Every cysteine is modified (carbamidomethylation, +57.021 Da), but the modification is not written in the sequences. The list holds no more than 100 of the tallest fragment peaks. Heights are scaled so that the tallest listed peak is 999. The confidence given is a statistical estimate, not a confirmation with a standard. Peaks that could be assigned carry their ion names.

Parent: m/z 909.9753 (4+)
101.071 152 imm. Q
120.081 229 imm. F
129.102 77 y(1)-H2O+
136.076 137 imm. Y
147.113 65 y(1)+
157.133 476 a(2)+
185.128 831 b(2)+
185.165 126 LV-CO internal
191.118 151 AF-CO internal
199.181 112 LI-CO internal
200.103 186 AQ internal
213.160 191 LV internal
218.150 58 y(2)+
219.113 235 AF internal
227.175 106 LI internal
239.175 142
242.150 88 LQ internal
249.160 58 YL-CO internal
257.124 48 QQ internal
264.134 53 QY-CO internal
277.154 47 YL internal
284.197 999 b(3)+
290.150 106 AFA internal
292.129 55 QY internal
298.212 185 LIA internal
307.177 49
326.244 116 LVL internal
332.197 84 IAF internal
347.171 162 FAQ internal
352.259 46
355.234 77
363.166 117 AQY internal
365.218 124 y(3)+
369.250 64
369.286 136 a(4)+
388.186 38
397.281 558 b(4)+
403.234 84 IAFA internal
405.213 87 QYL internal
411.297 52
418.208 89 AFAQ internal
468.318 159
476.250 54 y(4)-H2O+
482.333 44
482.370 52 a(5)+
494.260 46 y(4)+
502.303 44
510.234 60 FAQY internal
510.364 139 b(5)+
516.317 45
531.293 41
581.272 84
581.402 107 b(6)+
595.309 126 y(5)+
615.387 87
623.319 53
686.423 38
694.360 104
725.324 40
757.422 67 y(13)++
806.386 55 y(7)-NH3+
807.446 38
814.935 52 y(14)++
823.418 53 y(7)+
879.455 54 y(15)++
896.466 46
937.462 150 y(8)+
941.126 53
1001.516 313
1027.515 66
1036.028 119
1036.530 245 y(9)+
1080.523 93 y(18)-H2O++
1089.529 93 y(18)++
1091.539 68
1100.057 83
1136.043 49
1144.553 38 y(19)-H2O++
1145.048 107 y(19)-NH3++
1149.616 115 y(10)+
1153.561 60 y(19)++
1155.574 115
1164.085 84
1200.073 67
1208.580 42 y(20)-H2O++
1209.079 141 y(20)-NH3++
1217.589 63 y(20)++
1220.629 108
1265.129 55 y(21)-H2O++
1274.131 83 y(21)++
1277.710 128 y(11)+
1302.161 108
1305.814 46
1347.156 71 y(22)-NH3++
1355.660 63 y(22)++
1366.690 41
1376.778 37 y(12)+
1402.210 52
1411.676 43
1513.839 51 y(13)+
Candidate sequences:
* ALVLIAFAQYLQQCP(+15.99)FEDHVKLVNEVTEFAK (0.70)
* anything else (0.30)

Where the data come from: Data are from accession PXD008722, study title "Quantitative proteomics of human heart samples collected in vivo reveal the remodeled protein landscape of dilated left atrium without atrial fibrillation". Taxon: Homo sapiens. The sample: material: right atrium biopsy; clinical group: mitral valve regurgitation; fraction: 6. Proteolysis was carried out with trypsin. The spectra come from Q Exactive, and fragmentation was by HCD.